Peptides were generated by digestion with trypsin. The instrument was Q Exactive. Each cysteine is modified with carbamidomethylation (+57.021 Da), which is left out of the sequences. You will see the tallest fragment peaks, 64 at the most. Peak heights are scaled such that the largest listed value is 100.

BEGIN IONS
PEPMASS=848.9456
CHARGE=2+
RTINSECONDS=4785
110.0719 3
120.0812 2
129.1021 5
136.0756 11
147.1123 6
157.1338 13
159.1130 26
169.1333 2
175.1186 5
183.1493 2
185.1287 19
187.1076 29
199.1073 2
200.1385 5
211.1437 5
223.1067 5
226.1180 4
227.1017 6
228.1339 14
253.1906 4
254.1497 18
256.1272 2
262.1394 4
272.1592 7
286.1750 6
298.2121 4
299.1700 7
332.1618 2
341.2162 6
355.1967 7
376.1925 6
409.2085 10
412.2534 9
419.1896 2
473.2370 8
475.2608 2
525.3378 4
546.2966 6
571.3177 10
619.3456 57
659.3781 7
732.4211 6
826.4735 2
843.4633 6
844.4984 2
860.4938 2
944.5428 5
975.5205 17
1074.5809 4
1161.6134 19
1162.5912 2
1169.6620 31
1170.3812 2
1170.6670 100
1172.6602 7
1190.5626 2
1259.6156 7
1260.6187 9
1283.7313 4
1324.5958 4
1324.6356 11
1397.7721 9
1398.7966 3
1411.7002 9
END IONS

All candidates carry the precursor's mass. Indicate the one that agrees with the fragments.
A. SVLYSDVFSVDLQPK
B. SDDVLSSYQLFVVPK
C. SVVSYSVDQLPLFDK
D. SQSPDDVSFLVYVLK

The peptide is SVVSYSVDQLPLFDK (C). Per candidate, the matched b and y ions number 2 for A, 1 for B, 12 for C and 1 for D.

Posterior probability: 0.99
Peak assignments:
  147.1123 y1
  262.1394 y2
  409.2085 y3
  619.3456 y5
  732.4211 y6
  860.4938 y7
  975.5205 y8
  1074.5809 y9
  1161.6134 y10
  1411.7002 y12
  187.1076 b2
  286.1750 b3
  129.1021 y1-H2O
  843.4633 y7-NH3
  355.1967 b4-H2O
  159.1130 a2
  473.2370 int PLFD
  120.0812 imm(F)
  136.0756 imm(Y)
Apparently also in the isolation window: AIINLPQTAILAVGSGR (2+, m/z 847.50): y1 175.1186, b2 185.1287, b3 298.2121, y4 376.1925, b4 412.2534, y5 475.2608, b5 525.3378, y6 546.2966, y7 659.3781, y12 1169.6620